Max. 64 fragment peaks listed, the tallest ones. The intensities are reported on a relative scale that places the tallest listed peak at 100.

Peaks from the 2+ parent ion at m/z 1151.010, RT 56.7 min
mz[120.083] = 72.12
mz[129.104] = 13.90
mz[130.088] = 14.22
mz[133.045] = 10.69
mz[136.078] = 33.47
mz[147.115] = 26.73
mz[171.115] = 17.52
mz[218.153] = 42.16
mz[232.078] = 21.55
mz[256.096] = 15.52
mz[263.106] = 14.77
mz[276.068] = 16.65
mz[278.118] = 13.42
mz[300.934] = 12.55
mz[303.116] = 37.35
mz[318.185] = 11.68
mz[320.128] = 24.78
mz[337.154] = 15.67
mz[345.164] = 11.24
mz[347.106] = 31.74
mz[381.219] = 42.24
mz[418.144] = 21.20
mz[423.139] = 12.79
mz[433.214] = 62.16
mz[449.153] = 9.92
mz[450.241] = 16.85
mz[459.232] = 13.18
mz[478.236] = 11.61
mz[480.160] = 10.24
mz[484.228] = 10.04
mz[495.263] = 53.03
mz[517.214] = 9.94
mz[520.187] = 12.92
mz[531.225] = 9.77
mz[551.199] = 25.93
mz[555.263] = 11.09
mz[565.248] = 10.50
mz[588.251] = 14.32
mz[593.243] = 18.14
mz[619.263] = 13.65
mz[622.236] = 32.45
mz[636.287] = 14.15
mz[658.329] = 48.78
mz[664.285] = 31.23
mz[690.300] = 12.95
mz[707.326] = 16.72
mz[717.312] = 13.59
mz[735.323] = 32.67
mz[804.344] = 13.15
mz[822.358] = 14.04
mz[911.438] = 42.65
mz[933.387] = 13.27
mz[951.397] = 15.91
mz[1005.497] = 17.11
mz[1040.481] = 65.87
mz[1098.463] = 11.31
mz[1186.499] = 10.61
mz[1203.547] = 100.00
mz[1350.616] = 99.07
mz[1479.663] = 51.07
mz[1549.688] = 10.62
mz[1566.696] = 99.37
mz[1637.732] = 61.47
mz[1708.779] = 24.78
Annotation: 120.083 = Imm-F; 129.104 = y1-H2O; 130.088 = y1-NH3; 133.045 = Imm-C(cam); 136.078 = Imm-Y; 147.115 = y1; 171.115 = b2; 218.153 = y2; 232.078 = C(cam)A internal; 263.106 = FD internal; 276.068 = DC(cam) internal; 278.118 = YN internal; 303.116 = C(cam)AA internal; 318.185 = b3; 320.128 = GFD internal; 347.106 = DC(cam)A internal; 381.219 = y3; 418.144 = DC(cam)AA internal; 423.139 = FDC(cam) internal; 433.214 = b4; 478.236 = y4-NH3; 480.160 = GFDC(cam) internal; 495.263 = y4; 565.248 = a5; 593.243 = b5; 636.287 = a6; 658.329 = y5; 664.285 = b6; 707.326 = a7; 717.312 = b7-H2O; 735.323 = b7; 804.344 = b8-H2O; 822.358 = b8; 911.438 = y8; 933.387 = b9-H2O; 951.397 = b9; 1040.481 = y9; 1098.463 = b10; 1203.547 = y10; 1350.616 = y11; 1479.663 = y12; 1566.696 = y13; 1637.732 = y14; 1708.779 = y15
Potential peptides:
* LGFDC(cam)AASEFYEN(-nh3)GVYNYAK, 0.70
Observed mass: 2300.005 Da

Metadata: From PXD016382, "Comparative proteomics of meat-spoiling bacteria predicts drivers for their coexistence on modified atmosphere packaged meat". Recorded for this sample: material: bacterial cells; medium: meat simulation medium; time: exponential growth phase. The proteins underwent trypsin digestion. Instrument: Q Exactive HF-X (fragmentation by HCD).